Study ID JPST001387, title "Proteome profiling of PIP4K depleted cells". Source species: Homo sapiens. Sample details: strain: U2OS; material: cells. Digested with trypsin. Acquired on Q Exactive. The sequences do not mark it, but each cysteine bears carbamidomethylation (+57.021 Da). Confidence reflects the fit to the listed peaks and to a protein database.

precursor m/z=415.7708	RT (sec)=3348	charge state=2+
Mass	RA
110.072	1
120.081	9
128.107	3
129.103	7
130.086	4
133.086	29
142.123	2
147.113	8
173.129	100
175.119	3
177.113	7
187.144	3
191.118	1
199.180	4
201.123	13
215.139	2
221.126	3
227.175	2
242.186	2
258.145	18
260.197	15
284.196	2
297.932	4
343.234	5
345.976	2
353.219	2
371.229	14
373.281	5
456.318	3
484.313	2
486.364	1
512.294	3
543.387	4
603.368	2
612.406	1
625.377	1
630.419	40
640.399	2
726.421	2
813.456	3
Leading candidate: SLSGLILK
Confidence: 0.99
Could also be: nothing close
Molecular formula: C38H71N9O11
Mass error: -0.3 ppm
Share of listed intensity explained: 72%
Cleavages seen: 6 of 7
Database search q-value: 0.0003
Order not shown by the fragments: S1-L2
Fragment annotation:
- y1, 147.113
- y2, 260.197
- y3, 373.281
- y4, 486.364
- y5, 543.387
- y6, 630.419
- b2, 201.123
- y1-H2O, 129.103
- y1-NH3, 130.086
- y2-H2O, 242.186
- y6-H2O, 612.406
- a2, 173.129
- int(LI-CO), 199.180
- int(LI), 227.175
- int(LSG), 258.145
- int(GLI), 284.196
- int(LSGL), 371.229